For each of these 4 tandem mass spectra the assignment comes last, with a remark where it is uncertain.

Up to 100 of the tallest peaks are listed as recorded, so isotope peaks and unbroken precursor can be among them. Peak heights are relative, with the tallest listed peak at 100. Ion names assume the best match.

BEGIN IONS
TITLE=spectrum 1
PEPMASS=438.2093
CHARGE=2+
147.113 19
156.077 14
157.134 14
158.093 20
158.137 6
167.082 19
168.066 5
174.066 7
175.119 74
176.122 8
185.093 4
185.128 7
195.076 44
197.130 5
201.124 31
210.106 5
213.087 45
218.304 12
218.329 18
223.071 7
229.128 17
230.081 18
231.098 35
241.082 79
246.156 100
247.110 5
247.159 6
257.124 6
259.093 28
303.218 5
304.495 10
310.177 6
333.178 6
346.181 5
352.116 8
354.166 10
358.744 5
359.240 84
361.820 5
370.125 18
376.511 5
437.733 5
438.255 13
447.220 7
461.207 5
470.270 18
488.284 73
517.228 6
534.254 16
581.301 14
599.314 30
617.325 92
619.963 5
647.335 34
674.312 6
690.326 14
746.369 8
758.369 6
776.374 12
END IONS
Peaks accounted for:
175.119  y_1 +R
246.156  y_2 +A
359.240  y_3 +L
488.284  y_4 +E
617.325  y_5 +E
746.369  y_6 +E
259.093  b_2 +EE
158.093  y_1-NH3
229.128  y_2-NH3
470.270  y_4-H2O
599.314  y_5-H2O
241.082  b_2-H2O
370.125  b_3-H2O
231.098  a_2
157.134  int. LA-CO
185.128  int. LA
176.122  y_1 M+1
247.159  y_2 M+1
Best hit: EEEELAR [confident]
Mods: none; Theoretical neutral mass: 874.4032 Da; Mass error: +0.9 ppm; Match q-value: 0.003

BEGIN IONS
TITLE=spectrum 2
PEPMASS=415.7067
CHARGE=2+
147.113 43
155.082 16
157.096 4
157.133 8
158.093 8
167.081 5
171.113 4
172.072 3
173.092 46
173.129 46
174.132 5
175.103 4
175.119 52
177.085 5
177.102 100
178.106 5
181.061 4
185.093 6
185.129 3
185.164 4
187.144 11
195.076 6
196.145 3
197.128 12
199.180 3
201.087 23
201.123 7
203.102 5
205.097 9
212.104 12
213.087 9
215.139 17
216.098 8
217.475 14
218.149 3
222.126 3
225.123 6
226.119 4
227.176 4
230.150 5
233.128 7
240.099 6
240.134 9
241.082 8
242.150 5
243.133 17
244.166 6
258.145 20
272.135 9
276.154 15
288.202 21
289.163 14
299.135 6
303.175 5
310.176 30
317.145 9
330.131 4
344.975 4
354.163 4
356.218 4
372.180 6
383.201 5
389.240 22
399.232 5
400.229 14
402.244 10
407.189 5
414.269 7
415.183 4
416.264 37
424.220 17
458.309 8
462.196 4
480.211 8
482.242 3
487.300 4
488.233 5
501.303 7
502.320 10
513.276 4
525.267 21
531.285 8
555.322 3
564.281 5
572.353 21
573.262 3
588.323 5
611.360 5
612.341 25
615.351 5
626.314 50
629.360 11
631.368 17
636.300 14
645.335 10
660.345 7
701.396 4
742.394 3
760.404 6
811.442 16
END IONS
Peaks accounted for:
147.113  y_1 +K
310.176  y_2 +Y
424.220  y_3 +N
525.267  y_4 +T
626.314  y_5 +T
205.097  b_2 +GF
407.189  b_4 +TT
177.102  a_2
299.135  int. TTN-H2O
317.145  int. TTN
480.211  int. TTNY
178.106  a_2 M+1
Best hit: GFTTNYK [likely]

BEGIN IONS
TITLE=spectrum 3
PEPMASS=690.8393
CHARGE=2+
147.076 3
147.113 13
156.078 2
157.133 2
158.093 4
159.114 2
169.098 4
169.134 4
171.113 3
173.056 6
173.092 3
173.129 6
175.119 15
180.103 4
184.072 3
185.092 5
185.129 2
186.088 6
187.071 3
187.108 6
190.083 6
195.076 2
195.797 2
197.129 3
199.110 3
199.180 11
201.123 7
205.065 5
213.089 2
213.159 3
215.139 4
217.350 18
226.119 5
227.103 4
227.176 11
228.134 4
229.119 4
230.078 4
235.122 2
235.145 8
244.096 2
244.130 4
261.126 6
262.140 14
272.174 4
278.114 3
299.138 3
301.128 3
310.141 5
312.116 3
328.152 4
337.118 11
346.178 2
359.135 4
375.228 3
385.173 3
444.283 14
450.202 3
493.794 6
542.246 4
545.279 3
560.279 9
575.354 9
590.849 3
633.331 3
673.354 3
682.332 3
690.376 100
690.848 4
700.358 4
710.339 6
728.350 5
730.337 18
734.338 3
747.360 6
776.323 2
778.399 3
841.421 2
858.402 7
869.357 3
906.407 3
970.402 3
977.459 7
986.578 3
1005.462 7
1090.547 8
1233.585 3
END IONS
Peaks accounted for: none
Best hit: no confident match

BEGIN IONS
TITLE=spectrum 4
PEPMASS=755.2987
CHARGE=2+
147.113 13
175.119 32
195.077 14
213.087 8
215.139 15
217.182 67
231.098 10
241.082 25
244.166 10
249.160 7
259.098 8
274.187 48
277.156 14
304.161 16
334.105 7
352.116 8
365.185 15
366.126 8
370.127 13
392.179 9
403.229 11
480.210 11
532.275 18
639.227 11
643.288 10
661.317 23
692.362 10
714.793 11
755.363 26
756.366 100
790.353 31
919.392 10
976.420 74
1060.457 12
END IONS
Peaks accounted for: none
Best hit: none found

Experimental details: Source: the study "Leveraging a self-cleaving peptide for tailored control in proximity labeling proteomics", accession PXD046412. Taxonomy: Homo sapiens. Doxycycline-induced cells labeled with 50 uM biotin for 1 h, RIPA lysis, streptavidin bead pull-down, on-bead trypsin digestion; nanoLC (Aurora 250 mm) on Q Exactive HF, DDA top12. The proteins underwent trypsin digestion. The experiment used Q Exactive HF as its mass spectrometer. Peaks come from MaxQuant's processed lists, in which most multiply charged fragments are given as 1+.